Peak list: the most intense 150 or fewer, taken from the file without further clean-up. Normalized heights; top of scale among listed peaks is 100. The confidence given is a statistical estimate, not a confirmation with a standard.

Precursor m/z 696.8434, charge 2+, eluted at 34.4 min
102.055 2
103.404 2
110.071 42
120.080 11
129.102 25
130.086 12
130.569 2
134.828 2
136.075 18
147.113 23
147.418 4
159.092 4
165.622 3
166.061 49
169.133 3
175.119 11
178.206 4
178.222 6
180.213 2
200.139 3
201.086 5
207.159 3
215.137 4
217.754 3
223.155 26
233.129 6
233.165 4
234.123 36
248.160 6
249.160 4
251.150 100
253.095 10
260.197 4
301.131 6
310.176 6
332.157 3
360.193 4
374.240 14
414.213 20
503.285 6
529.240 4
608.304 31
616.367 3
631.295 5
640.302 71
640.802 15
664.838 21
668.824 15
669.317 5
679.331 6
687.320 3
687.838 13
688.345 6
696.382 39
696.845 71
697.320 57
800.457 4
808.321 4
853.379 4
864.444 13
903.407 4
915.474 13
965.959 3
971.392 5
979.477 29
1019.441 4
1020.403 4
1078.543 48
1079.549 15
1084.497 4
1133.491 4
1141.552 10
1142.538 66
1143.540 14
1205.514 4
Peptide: IHYDTM[+15.9949]IENLK
Chance of being right: 99%
Monoisotopic mass: 1391.6755 Da
Precursor error: -2.3 ppm
Share of listed intensity explained: 67%
Bond coverage: 9 of 10
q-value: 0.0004
Measured neutral mass: 1391.672 Da
Order not fixed by the main ion series: T5-M6
Fragment annotation: 147.11 y1, 260.20 y2, 374.24 y3, 503.29 y4, 616.37 y5, 864.44 y7, 979.48 y8, 1142.54 y9, 640.30 y10²⁺, 251.15 b2, 414.21 b3, 529.24 b4, 1019.44 b8, 1133.49 b9, 129.10 y1-H2O, 130.09 y1-NH3, 800.46 y7-CH4SO, 915.47 y8-CH4SO, 1078.54 y9-CH4SO, 608.30 y10-CH4SO²⁺, 631.30 y10-H2O²⁺, 223.16 a2, 664.84 p-CH4SO²⁺, 687.84 p-H2O²⁺, 696.85 p²⁺, 301.13 internal HY, 102.06 imm(E), 110.07 imm(H), 136.08 imm(Y), 640.80 y10²⁺ 13C, 688.35 p-H2O²⁺ 13C, 1079.55 y9-CH4SO 13C, 1143.54 y9 13C

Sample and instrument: MS2 spectra: HCD, acquired on Orbitrap Fusion ETD. Sample: chemically synthesised peptides.